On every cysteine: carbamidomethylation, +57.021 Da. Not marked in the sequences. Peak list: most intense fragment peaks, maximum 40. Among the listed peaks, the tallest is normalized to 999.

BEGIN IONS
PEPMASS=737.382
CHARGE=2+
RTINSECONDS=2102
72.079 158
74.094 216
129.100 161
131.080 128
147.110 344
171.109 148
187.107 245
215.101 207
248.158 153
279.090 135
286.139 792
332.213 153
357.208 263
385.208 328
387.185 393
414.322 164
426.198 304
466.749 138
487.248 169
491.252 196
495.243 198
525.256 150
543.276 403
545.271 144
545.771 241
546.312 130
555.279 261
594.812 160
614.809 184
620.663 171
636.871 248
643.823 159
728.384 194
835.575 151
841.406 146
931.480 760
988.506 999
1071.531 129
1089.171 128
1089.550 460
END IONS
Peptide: AVDVTGPGGSSLQGTK, 90%
Theoretical neutral mass: 1472.7471 Da
Neutral mass: 1472.749 Da
Annotation: 988.506 [y11], 286.139 [b3], 931.480 [y10], 1089.550 [y12], 543.276 [b6], 385.208 [b4], 187.107 [internal-VD-CO], 215.101 [internal-VD], 129.100 [y1-H2O], 594.812 [y13++], 72.079 [imm V], 248.158 [y2], 841.406 [b10], 545.271 [y12++], 1071.531 [y12-H2O]

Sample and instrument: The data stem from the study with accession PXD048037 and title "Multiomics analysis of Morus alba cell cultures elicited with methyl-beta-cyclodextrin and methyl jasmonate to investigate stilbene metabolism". The analysed material came from Morus alba. Sample details: material: suspension culture cells; extract: total protein, phenol extraction, tryptic digest. Protease for the digest: trypsin. Spectra from 6550 iFunnel Q-TOF LC/MS, fragmentation method CID.